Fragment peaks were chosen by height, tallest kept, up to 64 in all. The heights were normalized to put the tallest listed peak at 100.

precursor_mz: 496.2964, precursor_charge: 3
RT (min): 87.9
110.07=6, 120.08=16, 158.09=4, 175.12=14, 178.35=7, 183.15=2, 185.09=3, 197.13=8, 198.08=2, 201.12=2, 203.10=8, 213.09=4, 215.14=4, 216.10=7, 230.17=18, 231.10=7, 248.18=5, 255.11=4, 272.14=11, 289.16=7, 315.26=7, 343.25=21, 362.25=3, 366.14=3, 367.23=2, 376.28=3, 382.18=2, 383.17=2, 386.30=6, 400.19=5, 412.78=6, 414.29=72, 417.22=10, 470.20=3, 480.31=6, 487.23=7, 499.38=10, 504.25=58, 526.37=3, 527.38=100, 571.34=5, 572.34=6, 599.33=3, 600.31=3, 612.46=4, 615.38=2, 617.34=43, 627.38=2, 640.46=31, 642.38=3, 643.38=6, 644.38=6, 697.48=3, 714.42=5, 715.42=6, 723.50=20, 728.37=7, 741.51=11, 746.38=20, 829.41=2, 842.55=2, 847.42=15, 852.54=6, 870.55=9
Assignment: [TMT6plex]-LALLTELSQNR, 99%
Formula: C62[13C]4H116N17[15N]O20 | Precursor error: -3.0 ppm | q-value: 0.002 | Observed mass: 1485.867 Da | Order taken from the database: none
Peaks accounted for: y1-NH3 (158.09), y1 (175.12), LT-H2O internal (197.13), LS internal (201.12), TE-CO internal (203.10), TE-H2O internal (213.09), LT internal (215.14), SQ internal (216.10), cleaved tag (230.17), TE internal (231.10), y2-NH3 (272.14), y2 (289.16), a1 (315.26), b1 (343.25), a2 (386.30), y3-NH3 (400.19), b2 (414.29), y3 (417.22), y4-NH3 (487.23), a3 (499.38), y4 (504.25), b3 (527.38), y5-H2O (599.33), y5-NH3 (600.31), a4 (612.46), y5 (617.34), b4 (640.46), b5-H2O (723.50), y6-H2O (728.37), b5 (741.51), y6 (746.38), y7-H2O (829.41), a6 (842.55), y7 (847.42), b6-H2O (852.54), b6 (870.55)

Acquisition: Organisms in this study: Homo sapiens and Mus musculus. Recorded for this sample: material: patient-derived xenograft tumor; clinical group: ER-positive breast cancer; fraction: 04. Peptides were produced with trypsin as the protease. Fragmentation was carried out by HCD, with LTQ Orbitrap as the instrument.